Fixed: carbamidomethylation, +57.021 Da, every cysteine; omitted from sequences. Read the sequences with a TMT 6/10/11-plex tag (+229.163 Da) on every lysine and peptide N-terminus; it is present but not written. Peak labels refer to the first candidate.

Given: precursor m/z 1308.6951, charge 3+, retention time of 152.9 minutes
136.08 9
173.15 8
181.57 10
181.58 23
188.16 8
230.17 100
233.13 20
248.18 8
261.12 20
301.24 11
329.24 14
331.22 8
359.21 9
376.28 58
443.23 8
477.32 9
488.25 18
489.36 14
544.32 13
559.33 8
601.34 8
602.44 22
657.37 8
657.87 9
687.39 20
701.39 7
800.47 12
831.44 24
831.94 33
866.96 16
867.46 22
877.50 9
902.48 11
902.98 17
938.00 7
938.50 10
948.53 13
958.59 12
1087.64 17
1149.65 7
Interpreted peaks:
y1: 376.28
y2: 489.36
y3: 602.44
y5: 877.50
y6: 948.53
b1: 359.21
b2: 488.25
b3: 601.34
b4: 958.59
b5: 1087.64
b5++: 544.32
b7++: 657.37
b10++: 831.44
b11++: 866.96
b12++: 902.48
b13++: 938.00
a1: 331.22
internal PY-CO: 233.13
internal PY: 261.12
Imm-Y: 136.08
tag ion: 230.17
b7++ isotope: 657.87
b10++ isotope: 831.94
b11++ isotope: 867.46
b12++ isotope: 902.98
b13++ isotope: 938.50
Possible identities: {"EEIKEPESFNAAAQEAEAPYISIACDLIK": "confident, 99%"}
Modified residues: only the fixed ones
Formula: C166[13C]12H282N37[15N]3O56S
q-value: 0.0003
Precursor neutral mass: 3923.063 Da
Stretches of unproven order: P6-E7, S8-N10, Q14-I23, C25-D26

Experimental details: Taxonomy: Mus musculus. Sample details: strain: C57BL/6J background; material: hippocampus; time: postnatal day 20; extract: total proteome (phospho-enrichment flow-through), high-pH reversed-phase fraction; tmt mix: 5 control and 5 Ndr1/2 double knockout hippocampi; fraction: high-pH fraction 4. Proteins were proteolysed with trypsin. Fragmentation was carried out by HCD, with Orbitrap Eclipse as the instrument.